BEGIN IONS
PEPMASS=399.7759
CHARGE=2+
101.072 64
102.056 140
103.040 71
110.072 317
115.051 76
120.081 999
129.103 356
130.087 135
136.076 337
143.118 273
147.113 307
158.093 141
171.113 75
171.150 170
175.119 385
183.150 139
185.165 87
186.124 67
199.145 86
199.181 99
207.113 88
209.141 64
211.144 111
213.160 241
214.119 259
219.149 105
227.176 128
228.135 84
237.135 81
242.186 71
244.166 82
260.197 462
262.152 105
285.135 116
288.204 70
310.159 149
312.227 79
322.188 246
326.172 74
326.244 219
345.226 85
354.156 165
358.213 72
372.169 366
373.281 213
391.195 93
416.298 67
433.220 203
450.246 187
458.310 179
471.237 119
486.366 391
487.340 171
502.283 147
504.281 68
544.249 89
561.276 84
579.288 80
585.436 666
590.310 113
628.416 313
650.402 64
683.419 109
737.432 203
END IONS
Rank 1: GGVVLILK
Confidence: 0.99
Modified residues: none
Molecular formula: C38H71N9O9
Calculated monoisotopic mass: 797.5375 Da
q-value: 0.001
Measured neutral mass: 797.537 Da
Order not shown by the fragments: none
Peak labels:
m/z 115.051: b2
m/z 129.103: y1-H2O
m/z 130.087: y1-NH3
m/z 147.113: y1
m/z 186.124: a3
m/z 214.119: b3
m/z 242.186: y2-H2O
m/z 260.197: y2
m/z 312.227: VVL internal
m/z 326.244: VLI internal
m/z 373.281: y3
m/z 486.366: y4
m/z 585.436: y5

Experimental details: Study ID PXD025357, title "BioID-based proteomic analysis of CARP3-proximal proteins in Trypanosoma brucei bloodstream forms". Origin (species): Trypanosoma brucei. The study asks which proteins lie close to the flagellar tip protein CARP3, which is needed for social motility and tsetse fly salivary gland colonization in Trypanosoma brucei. Sample conditions: material: cells; time: bloodstream form. Digested with trypsin. Analysis was carried out on Q Exactive. Peaks come from MaxQuant's processed lists, in which most multiply charged fragments are given as 1+.